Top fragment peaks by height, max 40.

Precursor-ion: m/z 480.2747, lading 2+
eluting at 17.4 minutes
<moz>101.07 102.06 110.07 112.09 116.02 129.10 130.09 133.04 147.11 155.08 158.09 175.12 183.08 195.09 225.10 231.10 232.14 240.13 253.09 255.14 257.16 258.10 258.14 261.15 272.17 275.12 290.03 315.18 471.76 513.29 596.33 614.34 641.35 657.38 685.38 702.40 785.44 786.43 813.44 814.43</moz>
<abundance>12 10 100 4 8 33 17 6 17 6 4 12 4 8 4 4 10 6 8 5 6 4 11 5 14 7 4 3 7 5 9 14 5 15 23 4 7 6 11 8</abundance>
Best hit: RVWATAQK (confidence 0.98)
Precursor mass error: -0.0 ppm; Backbone bonds with an ion: 4 of 7
Peak assignments: 129.10 is y1-H2O, 685.38 is b6, 147.11 is y1, 130.09 is y1-NH3, 657.38 is a6, 614.34 is b5, 101.07 is Q immonium, 813.44 is b7, 258.14 is y2-NH3, 596.33 is b5-H2O, 785.44 is y7-H2O, 471.76 is parent-NH3^2+, 257.16 is y2-H2O, 513.29 is b4, 112.09 is R-NH3 immonium

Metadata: Enzyme: trypsin. The fragmentation method was HCD, and the measurements were made on Q Exactive HF.